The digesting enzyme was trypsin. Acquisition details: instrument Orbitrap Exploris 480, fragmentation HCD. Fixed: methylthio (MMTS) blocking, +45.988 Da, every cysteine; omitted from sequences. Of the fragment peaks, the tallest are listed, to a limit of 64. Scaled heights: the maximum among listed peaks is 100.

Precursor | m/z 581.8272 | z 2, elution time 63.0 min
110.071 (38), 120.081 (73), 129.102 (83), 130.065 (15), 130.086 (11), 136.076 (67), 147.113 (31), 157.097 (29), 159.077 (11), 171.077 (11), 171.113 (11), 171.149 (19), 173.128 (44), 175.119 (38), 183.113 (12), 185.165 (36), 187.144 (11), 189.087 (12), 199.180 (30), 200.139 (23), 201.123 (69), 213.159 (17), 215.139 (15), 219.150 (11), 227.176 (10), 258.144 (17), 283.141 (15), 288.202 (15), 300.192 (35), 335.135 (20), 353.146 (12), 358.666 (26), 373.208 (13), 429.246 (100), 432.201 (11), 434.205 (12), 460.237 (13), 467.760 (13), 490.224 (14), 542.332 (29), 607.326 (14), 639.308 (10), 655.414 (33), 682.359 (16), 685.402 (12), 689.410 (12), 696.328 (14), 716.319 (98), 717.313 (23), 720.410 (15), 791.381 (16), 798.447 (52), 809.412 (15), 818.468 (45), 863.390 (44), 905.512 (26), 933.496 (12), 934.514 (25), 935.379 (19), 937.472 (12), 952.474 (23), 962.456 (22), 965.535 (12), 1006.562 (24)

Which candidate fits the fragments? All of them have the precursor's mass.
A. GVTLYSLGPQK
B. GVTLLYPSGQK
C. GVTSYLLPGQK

Choice C, GVTSYLLPGQK. b and y ions that find a matching peak: 7 for A, 5 for B and 9 for C.

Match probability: 0.99
Identified fragments: y1 = 147.113; y4 = 429.246; y5 = 542.332; y6 = 655.414; y7 = 818.468; y8 = 905.512; y9 = 1006.562; b2 = 157.097; b3 = 258.144; y1-NH3 = 130.086; b5-H2O = 490.224; a2 = 129.102; PGQ internal = 283.141; imm(Y) = 136.076